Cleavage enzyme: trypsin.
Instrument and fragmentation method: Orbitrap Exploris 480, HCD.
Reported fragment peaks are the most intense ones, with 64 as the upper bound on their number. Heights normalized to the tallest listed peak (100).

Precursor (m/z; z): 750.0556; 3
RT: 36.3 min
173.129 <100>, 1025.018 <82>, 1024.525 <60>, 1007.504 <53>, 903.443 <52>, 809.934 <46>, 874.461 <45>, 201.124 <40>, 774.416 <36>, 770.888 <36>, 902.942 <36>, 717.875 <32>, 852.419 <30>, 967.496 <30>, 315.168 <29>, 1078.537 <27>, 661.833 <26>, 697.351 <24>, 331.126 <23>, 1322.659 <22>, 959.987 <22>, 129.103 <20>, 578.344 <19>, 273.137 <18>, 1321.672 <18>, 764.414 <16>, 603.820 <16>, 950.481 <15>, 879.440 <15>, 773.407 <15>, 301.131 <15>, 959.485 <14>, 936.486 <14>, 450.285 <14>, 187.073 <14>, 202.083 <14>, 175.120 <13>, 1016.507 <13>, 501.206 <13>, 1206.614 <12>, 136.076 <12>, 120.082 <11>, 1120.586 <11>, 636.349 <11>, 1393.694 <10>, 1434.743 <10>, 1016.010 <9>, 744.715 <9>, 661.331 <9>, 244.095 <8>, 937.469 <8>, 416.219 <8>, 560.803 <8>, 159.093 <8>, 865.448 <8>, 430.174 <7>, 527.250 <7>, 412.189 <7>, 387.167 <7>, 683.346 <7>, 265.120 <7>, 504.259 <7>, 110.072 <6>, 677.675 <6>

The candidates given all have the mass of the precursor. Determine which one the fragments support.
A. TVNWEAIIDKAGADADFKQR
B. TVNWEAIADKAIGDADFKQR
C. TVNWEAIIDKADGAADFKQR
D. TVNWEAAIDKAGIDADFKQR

Option A, TVNWEAIIDKAGADADFKQR. b and y ions matched in the spectrum: 20 for A, 14 for B, 18 for C and 12 for D.

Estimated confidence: near certain
Ions assigned:
ion	m/z
F immonium	120.082
W immonium	159.093
a2	173.129
y1	175.120
internal AD	187.073
b2	201.124
internal GAD	244.095
internal NW-CO	273.137
internal NW	301.131
b3	315.168
internal WEA	387.167
internal NWE	430.174
y9^2+	504.259
y4	578.344
y11^2+	603.820
y12^2+	661.331
y18^3+	683.346
y13^2+	717.875
y6	764.414
y14^2+	774.416
y15^2+	809.934
y16-H2O^2+	865.448
y16^2+	874.461
y7	879.440
y8	950.481
y17^2+	967.496
y9	1007.504
y18-NH3^2+	1016.010
y18-NH3^2+ isotope	1016.507
y18^2+	1024.525
y18^2+ isotope	1025.018
y10	1078.537
y11	1206.614
y12	1321.672
y13	1434.743
Likely co-fragmented peptide: SGGELTYFASDIAYHADKFR (3+), giving b3 202.083, b4 331.126, y3 450.285, y5 636.349, y6 773.407, y11 1322.659, y12 1393.694